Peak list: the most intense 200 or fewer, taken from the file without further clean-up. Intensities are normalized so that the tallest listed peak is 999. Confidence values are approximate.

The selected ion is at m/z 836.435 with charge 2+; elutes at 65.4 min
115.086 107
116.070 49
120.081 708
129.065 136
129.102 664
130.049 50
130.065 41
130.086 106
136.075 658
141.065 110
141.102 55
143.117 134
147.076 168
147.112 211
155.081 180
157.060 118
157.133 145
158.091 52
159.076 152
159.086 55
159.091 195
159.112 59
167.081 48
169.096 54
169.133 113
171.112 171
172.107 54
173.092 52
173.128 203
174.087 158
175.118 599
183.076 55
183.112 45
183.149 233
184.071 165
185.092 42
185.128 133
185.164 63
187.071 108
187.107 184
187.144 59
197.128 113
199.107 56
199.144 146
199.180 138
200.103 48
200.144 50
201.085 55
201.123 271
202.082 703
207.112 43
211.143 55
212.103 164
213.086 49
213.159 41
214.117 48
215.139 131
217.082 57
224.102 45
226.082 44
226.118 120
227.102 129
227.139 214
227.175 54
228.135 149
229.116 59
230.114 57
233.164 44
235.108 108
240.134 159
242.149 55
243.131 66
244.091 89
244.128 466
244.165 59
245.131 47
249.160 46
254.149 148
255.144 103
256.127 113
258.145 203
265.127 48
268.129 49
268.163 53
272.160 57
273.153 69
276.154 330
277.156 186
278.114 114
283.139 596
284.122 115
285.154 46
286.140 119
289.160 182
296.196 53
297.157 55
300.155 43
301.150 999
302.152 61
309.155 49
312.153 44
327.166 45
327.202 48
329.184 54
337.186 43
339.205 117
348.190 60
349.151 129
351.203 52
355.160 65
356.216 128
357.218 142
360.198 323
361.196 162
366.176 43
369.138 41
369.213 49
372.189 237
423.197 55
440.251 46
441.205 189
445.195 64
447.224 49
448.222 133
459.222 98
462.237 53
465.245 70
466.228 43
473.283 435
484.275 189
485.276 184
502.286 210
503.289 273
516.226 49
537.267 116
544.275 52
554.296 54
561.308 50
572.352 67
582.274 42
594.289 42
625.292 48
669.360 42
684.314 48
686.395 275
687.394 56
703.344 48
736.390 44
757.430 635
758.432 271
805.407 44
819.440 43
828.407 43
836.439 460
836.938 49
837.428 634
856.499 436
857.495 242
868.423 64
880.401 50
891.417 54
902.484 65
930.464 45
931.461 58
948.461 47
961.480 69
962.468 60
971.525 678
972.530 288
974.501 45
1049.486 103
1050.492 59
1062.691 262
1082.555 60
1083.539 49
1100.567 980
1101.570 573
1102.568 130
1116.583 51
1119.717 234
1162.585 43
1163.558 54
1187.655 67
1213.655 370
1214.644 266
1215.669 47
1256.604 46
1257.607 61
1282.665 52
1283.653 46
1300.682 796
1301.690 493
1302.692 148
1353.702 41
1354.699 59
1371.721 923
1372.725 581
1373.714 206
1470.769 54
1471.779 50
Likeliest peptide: NSVASLEDVANVLANR [very high, 99%]
Chemical formula: C69H118N22O26 | Residues the ladder does not order: N1-S2
Fragment annotation: 141.065 -> internal-AS-H2O, 143.117 -> internal-VA-CO, 157.133 -> internal-LA-CO, 158.091 -> y1-NH3, 159.076 -> internal-AS, 159.112 -> internal-SV-CO, 169.096 -> internal-SV-H2O, 171.112 -> internal-VA, 173.128 -> internal-SL-CO, 174.087 -> a2, 175.118 -> y1, 183.112 -> internal-SL-H2O, 184.071 -> b2-H2O, 185.128 -> internal-LA, 185.164 -> internal-VL-CO, 187.107 -> internal-SV, 201.123 -> internal-SL, 202.082 -> b2, 213.159 -> internal-VL, 214.117 -> internal-NV, 215.139 -> internal-LE-CO, 240.134 -> internal-SVA-H2O, 243.131 -> internal-LE, 254.149 -> internal-ASL-H2O, 258.145 -> internal-SVA, 272.160 -> internal-ASL, 273.153 -> a3, 283.139 -> b3-H2O, 284.122 -> b3-NH3, 285.154 -> internal-VAN, 286.140 -> internal-DVA, 289.160 -> y2, 301.150 -> b3, 302.152 -> b3 13C, 327.202 -> internal-NVL, 355.160 -> b4-NH3, 360.198 -> y3, 372.189 -> b4, 441.205 -> b5-H2O, 445.195 -> internal-SLED, 459.222 -> b5, 473.283 -> y4, 554.296 -> b6-H2O, 572.352 -> y5, 669.360 -> y6-NH3, 684.314 -> b7-NH3, 686.395 -> y6, 687.394 -> y6 13C, 757.430 -> y7, 758.432 -> y7 13C, 836.439 -> precursor++, 836.938 -> precursor++ 13C, 856.499 -> y8, 857.495 -> y8 13C, 971.525 -> y9, 972.530 -> y9 13C, 1082.555 -> y10-H2O, 1083.539 -> y10-NH3, 1100.567 -> y10, 1101.570 -> y10 13C, 1102.568 -> y10 13C2, 1213.655 -> y11, 1282.665 -> y12-H2O, 1283.653 -> y12-NH3, 1300.682 -> y12, 1301.690 -> y12 13C, 1302.692 -> y12 13C2, 1353.702 -> y13-H2O, 1354.699 -> y13-NH3, 1371.721 -> y13, 1372.725 -> y13 13C

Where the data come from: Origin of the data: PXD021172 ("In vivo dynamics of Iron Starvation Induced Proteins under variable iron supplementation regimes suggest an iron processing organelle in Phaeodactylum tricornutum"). The sample originates from Phaeodactylum tricornutum. The study follows the in vivo localisation of fluorescently tagged iron starvation induced proteins in the diatom Phaeodactylum tricornutum under different iron sources and iron status. A global proteomic analysis compared iron-deficient cells with iron-deficient cells exposed to the siderophore-analogue gallium-desferrichrome (Ga(III)-DFCH) to identify cellular responses to siderophores. The sample: material: cells. The proteins were cleaved with trypsin. For these measurements the instrument was Q Exactive Plus.